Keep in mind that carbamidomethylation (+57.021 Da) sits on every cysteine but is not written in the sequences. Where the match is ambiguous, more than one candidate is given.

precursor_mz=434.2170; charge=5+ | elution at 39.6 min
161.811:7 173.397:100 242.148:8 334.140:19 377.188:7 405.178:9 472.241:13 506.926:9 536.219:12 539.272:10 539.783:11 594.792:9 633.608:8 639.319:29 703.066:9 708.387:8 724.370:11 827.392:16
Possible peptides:
1. AFDAMLAGLAEHLAFHHGMK, highly likely
Modified residues: none | Chemical formula: C98H147N27O25S2 | Theoretical neutral mass: 2166.0503 Da | Precursor error: -0.8 ppm | From protein: Uncharacterized protein (FEAC_07690, A0A0D8FVN7) | Observed mass: 2166.049 Da
Interpreted peaks:
472.241  y4
827.392  y7
539.272  y9++
639.319  y11++
724.370  y13++
506.926  y14+++
334.140  b3
405.178  b4
536.219  b5
594.792  y10-H2O++

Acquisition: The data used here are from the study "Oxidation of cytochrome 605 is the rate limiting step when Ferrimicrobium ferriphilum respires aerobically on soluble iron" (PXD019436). The sample comes from Ferrimicrobium acidiphilum DSM 19497. Recorded for this sample: run type: fraction series; strain: DSM 19497; material: cells; fraction: basic reverse phase fraction 07. The digest was prepared with trypsin. MS instrument: Orbitrap Fusion | fragmentation: HCD.